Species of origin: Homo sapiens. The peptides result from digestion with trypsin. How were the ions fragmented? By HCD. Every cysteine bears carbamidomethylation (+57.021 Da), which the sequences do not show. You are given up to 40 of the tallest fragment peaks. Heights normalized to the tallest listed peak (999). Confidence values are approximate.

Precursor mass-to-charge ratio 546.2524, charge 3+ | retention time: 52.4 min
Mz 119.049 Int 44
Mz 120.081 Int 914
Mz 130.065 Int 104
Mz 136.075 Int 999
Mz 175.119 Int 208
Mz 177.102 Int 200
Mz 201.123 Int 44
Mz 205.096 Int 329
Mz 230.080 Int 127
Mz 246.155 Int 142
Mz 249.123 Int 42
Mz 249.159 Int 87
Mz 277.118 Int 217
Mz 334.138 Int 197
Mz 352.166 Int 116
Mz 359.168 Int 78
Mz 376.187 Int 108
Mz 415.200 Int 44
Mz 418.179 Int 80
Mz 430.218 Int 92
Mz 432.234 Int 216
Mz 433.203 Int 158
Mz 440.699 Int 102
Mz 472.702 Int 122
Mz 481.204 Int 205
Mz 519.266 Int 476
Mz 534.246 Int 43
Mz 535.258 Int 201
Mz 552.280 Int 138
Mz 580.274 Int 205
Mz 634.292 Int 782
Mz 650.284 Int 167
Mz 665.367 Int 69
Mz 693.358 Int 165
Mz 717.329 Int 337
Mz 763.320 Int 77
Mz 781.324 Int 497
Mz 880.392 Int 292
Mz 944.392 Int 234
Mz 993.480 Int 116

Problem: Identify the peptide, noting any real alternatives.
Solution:
#1 FGFEVLYM(+15.99)DSWAR: 0.99

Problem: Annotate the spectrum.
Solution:
136.075	imm Y
120.081	imm F
634.292	y5
781.324	y6
519.266	y4
717.329	y6-64
205.096	b2
880.392	y7-64
944.392	y7
277.118	int FE
432.234	y3
175.119	y1
481.204	b4
580.274	b5
177.102	a2
334.138	int GFE
693.358	b6
246.155	y2
552.280	a5
472.702	y7(2+)
352.166	b3
993.480	y8-64
376.187	int FEV
440.699	y7-64(2+)
763.320	y6-18
665.367	a6
249.123	int FE-28

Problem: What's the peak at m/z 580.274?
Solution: Identity of m/z 580.274: b5 - the first 5 residues (FGFEV), charge 1+.

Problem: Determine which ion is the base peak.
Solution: The peak at m/z 136.075 comes from imm Y, that is, the immonium ion of tyrosine.